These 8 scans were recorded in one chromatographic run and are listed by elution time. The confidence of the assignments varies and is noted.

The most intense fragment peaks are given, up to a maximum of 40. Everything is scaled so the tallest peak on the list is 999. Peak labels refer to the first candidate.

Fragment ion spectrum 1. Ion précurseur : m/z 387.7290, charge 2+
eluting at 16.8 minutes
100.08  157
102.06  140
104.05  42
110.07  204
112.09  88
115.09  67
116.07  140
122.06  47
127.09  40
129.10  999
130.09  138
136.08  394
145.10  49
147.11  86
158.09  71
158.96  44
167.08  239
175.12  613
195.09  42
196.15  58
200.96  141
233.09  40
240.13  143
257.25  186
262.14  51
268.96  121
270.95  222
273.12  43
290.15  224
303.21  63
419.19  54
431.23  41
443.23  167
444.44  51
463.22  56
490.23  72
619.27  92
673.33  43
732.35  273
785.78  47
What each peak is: no assignments
Top candidate: no confident match

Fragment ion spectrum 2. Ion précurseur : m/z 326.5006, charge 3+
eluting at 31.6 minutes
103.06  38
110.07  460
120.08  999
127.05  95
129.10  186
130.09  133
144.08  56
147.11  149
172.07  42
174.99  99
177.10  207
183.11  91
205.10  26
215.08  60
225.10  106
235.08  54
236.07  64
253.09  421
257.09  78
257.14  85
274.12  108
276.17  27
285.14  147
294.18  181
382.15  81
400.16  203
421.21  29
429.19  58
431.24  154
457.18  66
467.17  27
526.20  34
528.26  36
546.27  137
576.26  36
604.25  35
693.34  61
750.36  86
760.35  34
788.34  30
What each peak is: 147.11 y1; 294.18 y2; 431.24 y3; 546.27 y4; 693.34 y5; 750.36 y6; 129.10 y1-H2O; 130.09 y1-NH3; 276.17 y2-H2O; 528.26 y4-H2O; 144.08 internal-NG-CO; 172.07 internal-NG; 177.10 internal-GF-CO; 205.10 internal-GF; 225.10 internal-DH-CO; 253.09 internal-DH; 257.14 internal-HF-CO; 285.14 internal-HF; 400.16 internal-FDH; 457.18 internal-GFDH; 110.07 H immonium; 120.08 F immonium
Top candidate: LNGFDHFK - 99%
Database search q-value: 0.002 | Protein: Lipoprotein (HMPREF9195_01444, A0AA87NQL0)

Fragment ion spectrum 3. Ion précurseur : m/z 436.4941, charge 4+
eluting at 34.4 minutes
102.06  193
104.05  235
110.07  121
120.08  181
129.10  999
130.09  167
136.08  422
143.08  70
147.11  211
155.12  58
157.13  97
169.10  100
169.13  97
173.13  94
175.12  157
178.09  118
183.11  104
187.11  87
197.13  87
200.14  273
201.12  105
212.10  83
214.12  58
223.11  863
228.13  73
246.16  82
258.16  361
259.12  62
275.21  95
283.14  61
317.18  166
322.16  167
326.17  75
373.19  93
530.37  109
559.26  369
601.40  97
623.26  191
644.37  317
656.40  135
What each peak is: 147.11 y1; 275.21 y2; 530.37 y5; 601.40 y6; 129.10 y1-H2O; 130.09 y1-NH3; 197.13 b4-NH3^2+; 157.13 a2; 102.06 E immonium; 104.05 M immonium
Top candidate: IAKPNASAEEMAAALKK - 90%
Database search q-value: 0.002 | Protein: ABC transporter ATP-binding protein/permease (HMPREF9195_02273, A0AA87NPU2)

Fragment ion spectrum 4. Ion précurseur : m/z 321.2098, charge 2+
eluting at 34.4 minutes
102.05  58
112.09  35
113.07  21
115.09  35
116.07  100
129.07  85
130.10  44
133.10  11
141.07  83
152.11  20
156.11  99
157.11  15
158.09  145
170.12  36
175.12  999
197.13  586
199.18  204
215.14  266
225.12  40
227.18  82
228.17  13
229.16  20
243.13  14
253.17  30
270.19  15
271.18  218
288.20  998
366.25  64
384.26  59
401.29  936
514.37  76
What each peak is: no assignments
Top candidate: none found

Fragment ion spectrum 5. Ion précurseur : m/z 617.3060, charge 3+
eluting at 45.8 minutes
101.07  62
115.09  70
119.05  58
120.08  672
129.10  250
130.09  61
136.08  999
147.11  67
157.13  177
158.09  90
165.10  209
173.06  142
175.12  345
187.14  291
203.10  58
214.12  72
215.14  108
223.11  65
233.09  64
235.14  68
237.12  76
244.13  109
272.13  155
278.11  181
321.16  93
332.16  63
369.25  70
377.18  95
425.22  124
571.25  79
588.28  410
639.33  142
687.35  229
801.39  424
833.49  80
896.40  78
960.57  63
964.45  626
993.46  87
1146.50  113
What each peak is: no assignments
Top candidate: unassigned
Part of the spectrum fits: DGVYNVYSYR/2 at m/z 618.29, with 173.06 b2; 175.12 y1; 272.13 b3; 425.22 y3; 588.28 y4; 687.35 y5; 801.39 y6; 964.45 y7

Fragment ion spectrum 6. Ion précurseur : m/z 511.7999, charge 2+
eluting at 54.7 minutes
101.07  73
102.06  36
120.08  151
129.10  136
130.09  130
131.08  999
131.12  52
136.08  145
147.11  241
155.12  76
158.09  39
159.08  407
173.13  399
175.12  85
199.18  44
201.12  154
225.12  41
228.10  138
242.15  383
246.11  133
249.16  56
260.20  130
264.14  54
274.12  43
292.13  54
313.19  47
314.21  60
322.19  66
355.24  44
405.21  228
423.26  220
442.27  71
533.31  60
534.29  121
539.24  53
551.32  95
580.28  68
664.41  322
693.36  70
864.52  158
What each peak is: 147.11 y1; 423.26 y3; 551.32 y5; 664.41 y6; 864.52 y8; 159.08 b2; 129.10 y1-H2O; 130.09 y1-NH3; 534.29 y5-NH3; 131.08 a2; 173.13 internal-LS-CO; 201.12 internal-LS; 242.15 internal-LAG; 314.21 internal-LSL; 355.24 internal-LAGL; 405.21 internal-AGLY; 136.08 Y immonium
Top candidate: TGLSLAGLYK - 75%

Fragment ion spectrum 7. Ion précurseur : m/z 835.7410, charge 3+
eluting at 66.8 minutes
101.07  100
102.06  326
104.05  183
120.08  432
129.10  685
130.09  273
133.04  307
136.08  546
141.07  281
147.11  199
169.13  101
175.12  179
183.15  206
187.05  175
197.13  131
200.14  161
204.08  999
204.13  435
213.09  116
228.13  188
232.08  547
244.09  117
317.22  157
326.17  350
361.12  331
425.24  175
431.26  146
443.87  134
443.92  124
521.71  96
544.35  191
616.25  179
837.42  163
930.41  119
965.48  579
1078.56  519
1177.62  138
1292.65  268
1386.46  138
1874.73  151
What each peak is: 147.11 y1; 204.13 y2; 317.22 y3; 431.26 y4; 544.35 y5; 232.08 b2; 361.12 b3; 129.10 y1-H2O; 130.09 y1-NH3; 133.04 a1; 204.08 a2; 244.09 internal-DGA; 101.07 Q immonium; 102.06 E immonium; 104.05 M immonium
Top candidate: C[+57.0215]AETDQALKDGANEIDMVINIGK - 90%
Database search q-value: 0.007 | Protein: Deoxyribose-phosphate aldolase (deoC, A0AA87NRG5)

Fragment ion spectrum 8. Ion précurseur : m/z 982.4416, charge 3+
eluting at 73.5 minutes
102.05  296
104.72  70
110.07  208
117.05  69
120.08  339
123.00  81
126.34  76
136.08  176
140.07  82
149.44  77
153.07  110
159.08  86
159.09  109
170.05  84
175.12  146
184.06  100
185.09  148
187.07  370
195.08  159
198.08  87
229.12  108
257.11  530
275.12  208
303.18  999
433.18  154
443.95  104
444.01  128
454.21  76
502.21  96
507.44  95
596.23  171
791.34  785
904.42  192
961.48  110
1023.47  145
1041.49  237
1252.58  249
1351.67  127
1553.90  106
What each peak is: no assignments
Top candidate: unassigned

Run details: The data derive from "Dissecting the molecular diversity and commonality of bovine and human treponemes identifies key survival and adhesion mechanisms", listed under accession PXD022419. Experimental condition: material: cell pellet. The protease here was trypsin. What were the spectra measured on? Q Exactive.